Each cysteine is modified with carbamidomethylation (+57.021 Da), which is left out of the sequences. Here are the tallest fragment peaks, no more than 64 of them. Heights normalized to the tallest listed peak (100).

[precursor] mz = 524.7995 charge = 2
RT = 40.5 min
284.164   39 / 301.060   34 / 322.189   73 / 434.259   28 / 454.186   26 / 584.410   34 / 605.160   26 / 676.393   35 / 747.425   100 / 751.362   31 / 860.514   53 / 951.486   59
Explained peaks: {"284.164": "b3-H2O", "434.259": "y3", "676.393": "y5", "747.425": "y6", "860.514": "y7"}
Top candidate: STLAELK[+72.0211]SK
How sure: 80%
Alternative assignments: STLAELKSK[+72.0211] (confidence 10%)
Observed mass: 1047.584 Da

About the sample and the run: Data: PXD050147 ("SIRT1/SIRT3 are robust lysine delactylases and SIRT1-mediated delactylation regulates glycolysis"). The sample was sourced from Homo sapiens. The study asks whether the sirtuins SIRT1 and SIRT3 remove lysine lactylation (Kla) and which proteins they target. Proteins from wild-type, SIRT1 knockout and SIRT3 knockout HepG2 cells were digested, and lactylated or acetylated peptides were enriched with pan-specific antibodies and quantified. Sample details: strain: HepG2; material: cells; health: hepatoblastoma; genotype: SIRT1 knockout; extract: lysine lactylation peptide enrichment (pan anti-Kla). Protein digestion was performed with trypsin. For these measurements the instrument was Q Exactive HF and fragmentation was done by HCD.